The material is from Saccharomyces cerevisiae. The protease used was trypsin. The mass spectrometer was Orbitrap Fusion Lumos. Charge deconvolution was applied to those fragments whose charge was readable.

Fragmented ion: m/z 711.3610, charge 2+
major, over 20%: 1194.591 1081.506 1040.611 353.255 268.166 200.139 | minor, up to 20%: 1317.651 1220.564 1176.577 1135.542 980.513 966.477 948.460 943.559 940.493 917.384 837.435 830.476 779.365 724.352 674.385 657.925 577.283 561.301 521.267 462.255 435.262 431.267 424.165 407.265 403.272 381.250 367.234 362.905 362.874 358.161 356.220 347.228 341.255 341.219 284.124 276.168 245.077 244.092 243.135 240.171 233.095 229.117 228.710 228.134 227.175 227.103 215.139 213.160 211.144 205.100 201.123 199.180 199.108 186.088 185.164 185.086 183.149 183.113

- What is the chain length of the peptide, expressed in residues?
  12 residues in total.

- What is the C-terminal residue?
  K (lysine).

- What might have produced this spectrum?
  NLIDELFDDTVK, confident

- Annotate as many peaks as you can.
  y3 = 347.228, y4 = 462.255, y5 = 577.283, y6 = 724.352, y7 = 837.435, y8 = 966.477, y9 = 1081.506, y10 = 1194.591, b2 = 228.134, b3 = 341.219, y8-H2O = 948.460, y10-H2O = 1176.577, a2 = 200.139, int. IDE = 358.161

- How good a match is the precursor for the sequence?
  That is an error of -0.8 ppm, since the calculated m/z is 711.3616.